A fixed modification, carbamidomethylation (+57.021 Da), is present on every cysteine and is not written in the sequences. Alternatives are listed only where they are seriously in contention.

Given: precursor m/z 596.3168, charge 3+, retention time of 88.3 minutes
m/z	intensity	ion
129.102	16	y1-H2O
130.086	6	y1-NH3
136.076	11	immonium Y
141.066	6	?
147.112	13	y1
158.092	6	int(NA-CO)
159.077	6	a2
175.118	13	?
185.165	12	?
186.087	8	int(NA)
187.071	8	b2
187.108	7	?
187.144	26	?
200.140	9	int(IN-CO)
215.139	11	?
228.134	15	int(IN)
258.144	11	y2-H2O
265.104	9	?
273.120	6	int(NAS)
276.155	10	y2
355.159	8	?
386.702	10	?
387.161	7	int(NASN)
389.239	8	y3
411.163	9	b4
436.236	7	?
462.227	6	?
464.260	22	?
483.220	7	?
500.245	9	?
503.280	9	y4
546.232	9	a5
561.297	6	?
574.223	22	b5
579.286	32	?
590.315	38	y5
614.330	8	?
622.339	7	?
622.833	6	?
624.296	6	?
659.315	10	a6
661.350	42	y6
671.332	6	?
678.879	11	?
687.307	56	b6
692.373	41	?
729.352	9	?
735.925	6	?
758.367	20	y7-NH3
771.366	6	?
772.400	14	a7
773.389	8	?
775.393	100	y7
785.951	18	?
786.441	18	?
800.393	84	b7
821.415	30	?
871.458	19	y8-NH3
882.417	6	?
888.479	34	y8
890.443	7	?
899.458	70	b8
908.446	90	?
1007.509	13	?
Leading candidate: ADSHYLLVINASNIEK
Confidence in the match: very high
Other possibilities: -
Modifications: none
Formula: C79H127N21O26
Precursor error: +1.4 ppm
Intensity explained: 58%
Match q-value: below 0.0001
Precursor neutral mass: 1785.929 Da
Residues the ladder does not order: A1-D2, S3-H4
Probable second peptide in the scan: ADVSELDAFAR/2 at m/z 597.29, with 175.118 [y1] | 464.260 [y4] | 579.286 [y5] | 692.373 [y6] | 821.415 [y7] | 908.446 [y8] | 1007.509 [y9]

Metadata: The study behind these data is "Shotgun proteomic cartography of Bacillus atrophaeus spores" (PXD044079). The sample was obtained from Bacillus atrophaeus ATCC 9372. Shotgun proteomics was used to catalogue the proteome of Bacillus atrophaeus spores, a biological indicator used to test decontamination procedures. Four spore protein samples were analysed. Conditions of this sample: strain: ATCC 9372; material: spores; extract: SDS-PAGE single band, trypsin digest. Protease used: trypsin. Data acquired on Q Exactive HF.